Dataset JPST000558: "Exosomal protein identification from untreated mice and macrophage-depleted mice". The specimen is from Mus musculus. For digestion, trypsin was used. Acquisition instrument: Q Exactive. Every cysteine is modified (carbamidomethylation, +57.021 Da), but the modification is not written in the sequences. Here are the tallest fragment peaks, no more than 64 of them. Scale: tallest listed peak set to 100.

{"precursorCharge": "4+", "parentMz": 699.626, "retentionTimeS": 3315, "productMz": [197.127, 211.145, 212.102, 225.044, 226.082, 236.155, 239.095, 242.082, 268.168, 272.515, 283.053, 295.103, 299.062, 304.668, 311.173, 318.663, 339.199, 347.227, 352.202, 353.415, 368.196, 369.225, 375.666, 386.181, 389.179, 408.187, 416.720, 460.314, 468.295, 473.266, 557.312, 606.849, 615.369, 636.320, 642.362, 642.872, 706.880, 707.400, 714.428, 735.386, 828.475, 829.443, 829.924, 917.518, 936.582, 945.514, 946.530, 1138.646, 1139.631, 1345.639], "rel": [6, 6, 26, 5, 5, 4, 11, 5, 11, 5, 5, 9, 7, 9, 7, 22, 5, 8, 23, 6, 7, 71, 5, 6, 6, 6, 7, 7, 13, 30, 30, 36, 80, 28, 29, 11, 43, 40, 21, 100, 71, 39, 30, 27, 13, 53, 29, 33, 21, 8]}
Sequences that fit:
1. NRDLHVPIPAVAEMNPNVNVFVPPR [very high, 99%]
Modifications: none | Chemical formula: C125H199N37O34S | Monoisotopic mass: 2794.4701 Da | Explained intensity: 73% | Bonds covered: 15 of 24 | Protein's organism: Mus musculus
Fragment assignments: 369.23 [y3] | 468.30 [y4] | 615.37 [y5] | 714.43 [y6] | 828.48 [y7] | 1138.65 [y10] | 386.18 [b3] | 636.32 [b5] | 318.66 [b5(2+)] | 735.39 [b6] | 368.20 [b6(2+)] | 416.72 [b7(2+)] | 945.51 [b8] | 473.27 [b8(2+)] | 557.31 [b10(2+)] | 606.85 [b11(2+)] | 642.36 [b12(2+)] | 706.88 [b13(2+)] | 829.44 [b15(2+)] | 352.20 [y3-17] | 197.13 [internal-VP] | 211.15 [internal-PI] | 212.10 [internal-NP] | 311.17 [internal-PNV] | 339.20 [internal-PAVA]